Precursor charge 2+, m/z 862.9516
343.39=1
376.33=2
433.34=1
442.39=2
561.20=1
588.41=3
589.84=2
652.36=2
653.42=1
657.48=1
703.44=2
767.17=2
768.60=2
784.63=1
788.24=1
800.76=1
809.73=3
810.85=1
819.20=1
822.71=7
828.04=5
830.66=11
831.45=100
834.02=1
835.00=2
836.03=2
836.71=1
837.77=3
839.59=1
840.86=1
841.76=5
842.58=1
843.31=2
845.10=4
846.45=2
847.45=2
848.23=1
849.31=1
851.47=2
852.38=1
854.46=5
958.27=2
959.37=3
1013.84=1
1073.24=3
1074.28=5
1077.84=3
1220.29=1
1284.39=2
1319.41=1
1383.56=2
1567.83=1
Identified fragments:
m/z 376.33: y1
m/z 652.36: y3
m/z 767.17: y4
m/z 843.31: b5
m/z 958.27: b6
m/z 1073.24: b7
m/z 653.42: y3 iso1
Sequences that fit:
1. (+229.16)-IVTNWDDM(+15.99)EK(+229.16), 90%
PTMs: a TMT 6/10/11-plex tag on the N-terminus, oxidation on M8 and a TMT 6/10/11-plex tag on K10 | Molecular formula: C70[13C]8H123N15[15N]2O24S | Error: +1.7 ppm | Share of listed intensity explained: 7% | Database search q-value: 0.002 | Neutral mass: 1723.889 Da | Specificity: one end was not made by the enzyme | Order taken from the database: I1-W5, M8-E9

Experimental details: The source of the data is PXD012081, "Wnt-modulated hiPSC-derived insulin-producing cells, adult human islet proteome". Species of origin: Homo sapiens. Sample details: run type: fraction series; material: hiPSC-derived pancreatic endocrine cells and adult pancreatic islets (mixed in TMT pool); extract: basic pH reversed-phase peptide fraction. The digesting enzyme was trypsin. Fragmentation was carried out by CID, with Orbitrap Fusion as the instrument. MS2 resolution: low (0.5 m/z tolerance).